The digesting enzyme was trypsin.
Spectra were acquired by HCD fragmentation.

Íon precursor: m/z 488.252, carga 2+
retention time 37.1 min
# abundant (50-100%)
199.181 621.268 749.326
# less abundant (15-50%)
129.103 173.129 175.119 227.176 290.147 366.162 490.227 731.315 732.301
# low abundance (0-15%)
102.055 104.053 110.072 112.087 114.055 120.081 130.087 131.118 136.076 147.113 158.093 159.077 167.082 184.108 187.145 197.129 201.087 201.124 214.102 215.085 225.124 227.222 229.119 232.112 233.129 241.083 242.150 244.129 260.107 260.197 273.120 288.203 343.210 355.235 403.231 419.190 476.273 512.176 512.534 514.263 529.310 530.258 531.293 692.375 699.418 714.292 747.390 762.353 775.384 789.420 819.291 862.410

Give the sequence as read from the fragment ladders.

Precursor m/z 488.252, charge 2+, neutral mass 974.489 Da.

The y ladder begins at 19.018 (water plus a proton) and is read from the C-terminus:
y1 175.119: +156.101 = R
y2 290.147: +115.028 = D
y3 419.190: +129.043 = E
y4 490.227: +71.037 = A
y5 621.268: +131.041 = M
y6 749.326: +128.058 = Q
y7 862.410: +113.084 = L/I
From the final y ion to the full peptide (MH+): 113.09 = L/I

Beginning at a proton (1.007), read the b ions from the N-terminus:
b2 227.176: +226.169 = possibly L/I + L/I
b3 355.235: +128.059 = Q

LIQMAEDR, calculated mass 974.486 Da, is the peptide that was matched. The ladders do not distinguish L from I.

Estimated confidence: 0.99
What each peak is: 102.055 (immonium E); 104.053 (immonium M); 112.087 (immonium R-NH3); 158.093 (y1-NH3); 175.119 (y1); 199.181 (a2); 201.087 (internal AE); 227.176 (b2); 232.112 (internal QM-CO); 242.150 (internal IQ); 260.107 (internal QM); 273.120 (y2-NH3); 290.147 (y2); 355.235 (b3); 366.162 (y6-H2O++); 419.190 (y3); 490.227 (y4); 621.268 (y5); 731.315 (y6-H2O); 732.301 (y6-NH3); 749.326 (y6); 862.410 (y7)